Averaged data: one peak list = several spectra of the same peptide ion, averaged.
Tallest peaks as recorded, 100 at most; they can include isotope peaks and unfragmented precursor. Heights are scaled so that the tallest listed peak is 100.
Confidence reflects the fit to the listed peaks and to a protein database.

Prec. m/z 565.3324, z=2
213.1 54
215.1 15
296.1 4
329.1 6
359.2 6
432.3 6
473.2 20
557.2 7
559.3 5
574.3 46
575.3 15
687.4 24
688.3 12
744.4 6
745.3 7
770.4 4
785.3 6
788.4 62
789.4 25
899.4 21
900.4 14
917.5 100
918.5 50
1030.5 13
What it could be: {"VLETLTNLAR": "99%"}
Calculated mass: 1128.6503 Da
Order not shown by the fragments: L8-R10
Matched peaks: 213.1 b2, 359.2 y3, 473.2 y4, 557.2 y5-NH3, 574.3 y5, 575.3 y5 iso1, 687.4 y6, 688.3 y6 iso1, 770.4 y7-H2O, 788.4 y7, 789.4 y7 iso1, 899.4 y8-H2O, 917.5 y8, 918.5 y8 iso1, 1030.5 y9

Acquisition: The sample was sourced from Zea mays. Precursor fragmentation: HCD. Fragment tolerance: 0.5 m/z.